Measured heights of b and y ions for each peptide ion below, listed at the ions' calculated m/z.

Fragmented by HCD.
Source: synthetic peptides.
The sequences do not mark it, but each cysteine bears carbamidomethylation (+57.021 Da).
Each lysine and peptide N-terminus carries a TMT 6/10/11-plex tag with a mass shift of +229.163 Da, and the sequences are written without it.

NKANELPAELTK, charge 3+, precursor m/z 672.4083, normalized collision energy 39
344.2131:30 "b(1)"
351.2392:30 "b(2)++"
376.2757:160 "y(1)"
386.7577:50 "b(3)++"
443.7792:210 "b(4)++"
444.2736:100 "y(6)++"
477.3234:240 "y(2)"
508.3005:1000 "b(5)++"
564.8425:380 "b(6)++"
565.3369:170 "y(8)++"
590.4075:160 "y(3)"
613.3689:50 "b(7)++"
648.8875:60 "b(8)++"
713.4088:60 "b(9)++"
719.4501:110 "y(4)"
769.9507:10 "b(10)++"
772.5081:20 "b(3)"
790.4872:100 "y(5)"
886.5511:40 "b(4)"
887.5400:310 "y(6)"
1000.6240:20 "y(7)"
1015.5937:90 "b(5)"
1128.6777:50 "b(6)"
1129.6666:20 "y(8)"

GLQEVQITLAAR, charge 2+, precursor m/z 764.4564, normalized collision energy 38
175.1190:1000 "y(1)"
246.1561:125 "y(2)"
287.1917:625 "b(1)"
317.1932:146 "y(3)"
400.2757:500 "b(2)"
430.2773:146 "y(4)"
528.3343:438 "b(3)"
531.3250:188 "y(5)"
644.4090:125 "y(6)"
657.3769:979 "b(4)"
756.4453:833 "b(5)"
772.4676:208 "y(7)"
871.5359:292 "y(8)"
884.5039:625 "b(6)"
997.5880:188 "b(7)"
1000.5786:125 "y(9)"
1098.6356:146 "b(8)"
1128.6372:167 "y(10)"
1211.7197:21 "b(9)"
1241.7212:62 "y(11)"
1282.7568:42 "b(10)"
1353.7939:83 "b(11)"

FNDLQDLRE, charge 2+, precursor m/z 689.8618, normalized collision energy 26
304.1616:20 "y(2)"
377.2386:30 "b(1)"
417.2456:1000 "y(3)"
491.2816:10 "b(2)"
606.3085:310 "b(3)"
616.3353:110 "b(8)++"
660.3311:20 "y(5)"
719.3926:30 "b(4)"
773.4152:220 "y(6)"
847.4511:30 "b(5)"
888.4421:10 "y(7)"
962.4781:550 "b(6)"
1002.4850:20 "y(8)"
1075.5621:10 "b(7)"

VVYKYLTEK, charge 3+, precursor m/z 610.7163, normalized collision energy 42
329.2386:1000 "b(1)"
376.2757:570 "y(1)"
428.3070:570 "b(2)"
474.8178:270 "b(4)++"
505.3183:230 "y(2)"
556.3494:220 "b(5)++"
591.3704:200 "b(3)"
606.3660:460 "y(3)"
612.8915:120 "b(6)++"
620.3893:160 "y(6)++"
663.4153:50 "b(7)++"
701.9210:170 "y(7)++"
719.4501:290 "y(4)"
727.9366:50 "b(8)++"
751.4551:200 "y(8)++"
882.5134:260 "y(5)"
948.6282:30 "b(4)"
1111.6915:20 "b(5)"
1239.7712:10 "y(6)"
1501.9031:10 "y(8)"

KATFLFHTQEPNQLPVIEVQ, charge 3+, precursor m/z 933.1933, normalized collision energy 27
147.0764:210 "y(1)"
246.1448:210 "y(2)"
375.1874:50 "y(3)"
488.2715:70 "y(4)"
510.3363:20 "b(5)++"
652.4000:20 "b(7)++"
684.3926:220 "y(6)"
702.9238:20 "b(8)++"
766.9531:30 "b(9)++"
797.4767:30 "y(7)"
831.4744:210 "b(10)++"
937.0223:50 "b(12)++"
1001.0516:240 "b(13)++"
1057.5936:1000 "b(14)++"
1106.1200:20 "b(15)++"
1155.6542:210 "b(16)++"
1166.7338:10 "b(6)"
1212.1962:120 "b(17)++"
1276.7175:150 "b(18)++"
1303.7927:20 "b(7)"
1326.2517:50 "b(19)++"
1661.9415:10 "b(10)"